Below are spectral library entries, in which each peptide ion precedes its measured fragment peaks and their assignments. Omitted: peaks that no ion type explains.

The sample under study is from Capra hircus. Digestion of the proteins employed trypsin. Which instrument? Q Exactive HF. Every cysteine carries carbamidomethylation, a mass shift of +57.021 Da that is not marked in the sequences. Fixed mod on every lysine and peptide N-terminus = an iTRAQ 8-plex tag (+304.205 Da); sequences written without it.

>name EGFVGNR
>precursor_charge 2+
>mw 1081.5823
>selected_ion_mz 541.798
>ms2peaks
m=112.087 h=241 = Imm-R-NH3
m=158.093 h=304 = y1-NH3
m=175.119 h=811 = y1
m=272.137 h=255 = y2-NH3
m=329.155 h=287 = y3-NH3
m=346.183 h=322 = y3
m=428.223 h=153 = y4-NH3
m=434.250 h=332 = b1
m=445.253 h=165 = y4
m=491.275 h=435 = b2
m=592.323 h=145 = y5
m=610.347 h=349 = a3
m=638.343 h=606 = b3
m=649.341 h=999 = y6
m=737.410 h=133 = b4
END
Confidence in the match: 0.99